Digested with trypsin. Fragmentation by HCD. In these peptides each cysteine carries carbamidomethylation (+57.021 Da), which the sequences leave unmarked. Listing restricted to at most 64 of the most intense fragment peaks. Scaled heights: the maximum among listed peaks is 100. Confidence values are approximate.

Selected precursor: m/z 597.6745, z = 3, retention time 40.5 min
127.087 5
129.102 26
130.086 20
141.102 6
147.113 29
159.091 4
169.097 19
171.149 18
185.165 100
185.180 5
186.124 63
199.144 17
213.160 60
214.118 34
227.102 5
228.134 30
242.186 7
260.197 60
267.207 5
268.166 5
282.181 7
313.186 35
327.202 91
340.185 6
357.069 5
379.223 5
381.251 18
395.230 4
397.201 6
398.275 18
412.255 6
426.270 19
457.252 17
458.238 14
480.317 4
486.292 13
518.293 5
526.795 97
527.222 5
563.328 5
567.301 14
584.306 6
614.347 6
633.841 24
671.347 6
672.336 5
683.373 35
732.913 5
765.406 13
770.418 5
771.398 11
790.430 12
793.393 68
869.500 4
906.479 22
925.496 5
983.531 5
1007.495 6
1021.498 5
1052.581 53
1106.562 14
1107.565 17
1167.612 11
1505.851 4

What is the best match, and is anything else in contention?
VLNVVVDPQGRGAPEIK
ID confidence: 99%

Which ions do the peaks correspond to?
ion	m/z
y1	147.11
y2	260.20
y4	486.29
y6	614.35
y10	1052.58
y10++	526.80
y11	1167.61
y11++	584.31
y12++	633.84
y13++	683.37
y14++	732.91
b2	213.16
b3	327.20
b4	426.27
y1-H2O	129.10
y1-NH3	130.09
y2-H2O	242.19
a2	185.17
a4	398.28
AP-CO internal	141.10
AP internal	169.10
VV-CO internal	171.15
NV-CO internal	186.12
VV internal	199.14
NV internal	214.12
PE internal	227.10
LN internal	228.13
NVV internal	313.19
PEI internal	340.19
NVVV internal	412.26
PQGRGA internal	567.30